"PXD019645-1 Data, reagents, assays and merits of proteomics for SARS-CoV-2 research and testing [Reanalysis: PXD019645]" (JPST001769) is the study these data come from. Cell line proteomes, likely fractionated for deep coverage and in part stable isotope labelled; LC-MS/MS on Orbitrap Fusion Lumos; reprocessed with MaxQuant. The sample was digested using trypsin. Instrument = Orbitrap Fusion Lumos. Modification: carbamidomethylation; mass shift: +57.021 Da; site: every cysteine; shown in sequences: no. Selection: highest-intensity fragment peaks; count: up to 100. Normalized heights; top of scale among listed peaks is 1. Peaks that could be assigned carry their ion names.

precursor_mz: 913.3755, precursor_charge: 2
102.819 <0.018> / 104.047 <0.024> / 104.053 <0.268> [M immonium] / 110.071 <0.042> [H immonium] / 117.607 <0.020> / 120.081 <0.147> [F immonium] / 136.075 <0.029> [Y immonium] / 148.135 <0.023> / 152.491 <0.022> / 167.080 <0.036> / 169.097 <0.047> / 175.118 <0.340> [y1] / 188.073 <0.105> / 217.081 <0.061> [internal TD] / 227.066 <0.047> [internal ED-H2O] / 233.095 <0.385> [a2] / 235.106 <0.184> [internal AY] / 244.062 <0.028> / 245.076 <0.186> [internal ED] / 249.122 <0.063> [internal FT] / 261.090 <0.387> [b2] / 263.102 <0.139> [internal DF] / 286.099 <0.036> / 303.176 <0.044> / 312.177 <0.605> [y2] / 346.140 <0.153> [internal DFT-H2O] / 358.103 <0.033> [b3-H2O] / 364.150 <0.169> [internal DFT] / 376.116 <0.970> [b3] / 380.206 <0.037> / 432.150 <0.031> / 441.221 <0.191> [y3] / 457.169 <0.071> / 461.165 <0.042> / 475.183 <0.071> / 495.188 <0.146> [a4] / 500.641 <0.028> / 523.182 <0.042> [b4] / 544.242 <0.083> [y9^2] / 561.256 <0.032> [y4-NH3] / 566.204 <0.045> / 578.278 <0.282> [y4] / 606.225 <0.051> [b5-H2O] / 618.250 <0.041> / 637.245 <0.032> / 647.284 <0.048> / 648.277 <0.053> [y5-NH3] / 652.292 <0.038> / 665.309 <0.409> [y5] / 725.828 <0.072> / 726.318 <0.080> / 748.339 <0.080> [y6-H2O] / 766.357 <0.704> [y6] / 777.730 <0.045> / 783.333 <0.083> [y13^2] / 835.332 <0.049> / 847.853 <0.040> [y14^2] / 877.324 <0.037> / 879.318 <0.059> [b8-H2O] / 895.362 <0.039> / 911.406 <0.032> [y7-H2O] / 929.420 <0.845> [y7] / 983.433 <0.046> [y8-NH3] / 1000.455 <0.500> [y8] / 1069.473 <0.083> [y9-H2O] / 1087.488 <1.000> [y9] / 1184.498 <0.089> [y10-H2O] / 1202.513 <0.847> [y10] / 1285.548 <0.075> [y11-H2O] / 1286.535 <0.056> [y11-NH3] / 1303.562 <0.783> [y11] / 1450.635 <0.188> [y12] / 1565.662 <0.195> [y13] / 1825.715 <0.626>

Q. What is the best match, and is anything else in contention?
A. MEDFTDSAYTSHEHR - 99%

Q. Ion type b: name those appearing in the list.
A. b2, b3 and b4.

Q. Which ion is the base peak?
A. m/z 1087.488 is identified as y9, representing the last 9 residues (SAYTSHEHR), charge 1+.